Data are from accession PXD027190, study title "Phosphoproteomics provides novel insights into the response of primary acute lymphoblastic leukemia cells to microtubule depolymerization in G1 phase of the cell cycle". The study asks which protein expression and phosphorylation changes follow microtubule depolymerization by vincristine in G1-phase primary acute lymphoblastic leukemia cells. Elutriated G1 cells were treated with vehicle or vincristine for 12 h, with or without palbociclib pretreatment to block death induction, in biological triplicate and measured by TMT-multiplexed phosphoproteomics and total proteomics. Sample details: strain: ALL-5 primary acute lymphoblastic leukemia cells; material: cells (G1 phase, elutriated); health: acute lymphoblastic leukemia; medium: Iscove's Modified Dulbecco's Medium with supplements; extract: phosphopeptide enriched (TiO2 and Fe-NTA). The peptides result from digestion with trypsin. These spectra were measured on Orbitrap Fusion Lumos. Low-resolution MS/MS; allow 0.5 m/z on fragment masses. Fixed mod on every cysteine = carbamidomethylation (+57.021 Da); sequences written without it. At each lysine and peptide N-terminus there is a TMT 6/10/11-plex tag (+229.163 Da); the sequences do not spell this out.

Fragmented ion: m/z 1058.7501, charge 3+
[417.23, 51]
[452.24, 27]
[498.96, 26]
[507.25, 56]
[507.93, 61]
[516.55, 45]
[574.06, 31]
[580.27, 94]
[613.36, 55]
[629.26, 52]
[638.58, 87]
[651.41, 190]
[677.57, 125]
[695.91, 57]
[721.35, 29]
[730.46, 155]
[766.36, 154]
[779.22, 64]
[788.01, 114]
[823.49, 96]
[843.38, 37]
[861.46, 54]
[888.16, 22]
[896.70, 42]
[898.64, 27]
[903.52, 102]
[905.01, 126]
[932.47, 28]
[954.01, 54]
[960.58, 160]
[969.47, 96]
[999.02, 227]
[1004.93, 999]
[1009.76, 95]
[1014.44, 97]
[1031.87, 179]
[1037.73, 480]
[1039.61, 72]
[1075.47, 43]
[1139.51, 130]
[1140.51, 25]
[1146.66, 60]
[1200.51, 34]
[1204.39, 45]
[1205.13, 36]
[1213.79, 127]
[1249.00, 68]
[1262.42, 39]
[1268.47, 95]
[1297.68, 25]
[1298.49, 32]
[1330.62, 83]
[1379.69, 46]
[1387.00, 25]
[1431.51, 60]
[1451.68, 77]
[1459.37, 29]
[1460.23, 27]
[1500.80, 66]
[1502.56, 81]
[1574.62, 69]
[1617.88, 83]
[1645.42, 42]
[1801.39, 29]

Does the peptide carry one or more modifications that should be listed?
Yes. Modification list: oxidation on M3 and phosphorylation on S13.

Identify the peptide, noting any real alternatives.
EGM[Oxidation]NPSYDEYADS[Phospho]DEDQHDAYLER, probability 0.99

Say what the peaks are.
417.23 y3, 452.24 y7++, 516.55 y8++, 574.06 y9++, 580.27 y4, 638.58 y10++, 651.41 y5, 677.57 b4, 695.91 y11++, 730.46 y12-H3PO4++, 766.36 y6, 779.22 y12++, 788.01 y13-H3PO4++, 823.49 y14-H3PO4++, 843.38 b6-H2O, 861.46 b6, 903.52 y7, 905.01 y15-H3PO4++, 954.01 y15++, 969.47 y16-H3PO4++, 1009.76 y16-H2O++ or y16-NH3++, 1014.44 y8-NH3, 1139.51 b8, 1140.51 b8 iso1, 1146.66 y9, 1200.51 y20-H3PO4++, 1205.13 b18++, 1213.79 b19-H3PO4++, 1249.00 b20-H3PO4++, 1262.42 b19++, 1268.47 b9, 1330.62 b21-H3PO4++, 1379.69 b21++, 1387.00 b22-H3PO4++, 1431.51 b10, 1451.68 b23-H3PO4++, 1500.80 b23++, 1502.56 b11, 1574.62 y13-H3PO4, 1617.88 b12

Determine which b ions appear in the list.
b4, b6, b8, b9, b10, b11, b12, b18, b19, b21 and b23.

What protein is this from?
FACT complex subunit SSRP1 (SSRP1, Q08945), residues 432 to 455.